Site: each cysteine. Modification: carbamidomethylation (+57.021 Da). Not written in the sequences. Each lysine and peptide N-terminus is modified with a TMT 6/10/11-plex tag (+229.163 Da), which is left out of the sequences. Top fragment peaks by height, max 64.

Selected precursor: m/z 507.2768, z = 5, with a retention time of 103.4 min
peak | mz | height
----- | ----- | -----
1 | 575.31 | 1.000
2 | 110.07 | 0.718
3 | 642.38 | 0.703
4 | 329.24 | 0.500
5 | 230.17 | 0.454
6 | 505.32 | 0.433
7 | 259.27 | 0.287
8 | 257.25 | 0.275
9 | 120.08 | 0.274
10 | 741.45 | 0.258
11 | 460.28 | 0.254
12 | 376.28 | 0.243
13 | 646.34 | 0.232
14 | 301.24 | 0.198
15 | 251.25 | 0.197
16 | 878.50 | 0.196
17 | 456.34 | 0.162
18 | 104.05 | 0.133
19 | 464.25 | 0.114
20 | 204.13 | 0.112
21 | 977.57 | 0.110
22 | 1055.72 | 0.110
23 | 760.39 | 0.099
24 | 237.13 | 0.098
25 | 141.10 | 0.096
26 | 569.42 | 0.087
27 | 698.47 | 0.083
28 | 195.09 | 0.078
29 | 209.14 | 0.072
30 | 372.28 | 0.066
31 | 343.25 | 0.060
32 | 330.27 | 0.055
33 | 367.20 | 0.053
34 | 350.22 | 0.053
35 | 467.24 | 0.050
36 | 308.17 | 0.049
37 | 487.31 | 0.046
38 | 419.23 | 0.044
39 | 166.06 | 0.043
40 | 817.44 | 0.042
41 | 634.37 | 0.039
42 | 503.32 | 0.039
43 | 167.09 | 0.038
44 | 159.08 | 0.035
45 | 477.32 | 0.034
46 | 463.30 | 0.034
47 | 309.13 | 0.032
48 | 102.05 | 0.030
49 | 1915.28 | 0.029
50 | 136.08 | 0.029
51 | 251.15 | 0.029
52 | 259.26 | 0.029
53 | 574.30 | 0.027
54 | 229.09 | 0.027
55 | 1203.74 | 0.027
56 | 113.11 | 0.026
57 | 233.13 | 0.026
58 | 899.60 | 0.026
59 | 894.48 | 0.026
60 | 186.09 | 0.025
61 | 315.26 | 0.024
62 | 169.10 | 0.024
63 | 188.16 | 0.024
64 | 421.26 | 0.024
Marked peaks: imm. E 102.05, imm. M 104.05, imm. H 110.07, imm. F 120.08, internal GH-CO 167.09, internal AN 186.09, internal GH 195.09, internal VH-CO 209.14, internal NN 229.09, cleaved tag 230.17, internal VH 237.13, internal HL 251.15, a1 301.24, internal GHL 308.17, internal NGH 309.13, b1 329.24, internal LVH 350.22, y1 376.28, internal GHLL 421.26, b2 460.28, internal HLLV 463.30, y2-H2O 487.31, y2 505.32, b3 575.31, y3 642.38, b4 646.34, y4 741.45, b5 760.39, y5 878.50, y6 977.57, y8 1203.74
Best hit: VMDANNFNGHLLVHVHEK
Confidence: 0.99
Alternatives: none in contention
Chemical formula: C107[13C]8H180N30[15N]2O30S; Cleavages seen: 12 of 17; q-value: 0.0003; Measured neutral mass: 2531.348 Da; Residues the ladder does not order: N6-H10

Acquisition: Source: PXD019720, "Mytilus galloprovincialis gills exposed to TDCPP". Sample organism: Mytilus galloprovincialis. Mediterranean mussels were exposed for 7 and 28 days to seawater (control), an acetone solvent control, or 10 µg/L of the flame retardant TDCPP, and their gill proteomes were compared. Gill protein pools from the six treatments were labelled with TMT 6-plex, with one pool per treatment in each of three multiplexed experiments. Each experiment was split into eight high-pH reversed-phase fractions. The sample: run type: fraction series; material: gills; mixed conditions: control, solvent control (acetone) and TDCPP 10 µg/L at 7 and 28 days; extract: high pH reversed-phase peptide fraction; fraction: fraction 6. Cleavage enzyme: trypsin. The mass spectrometer was LTQ Orbitrap Elite.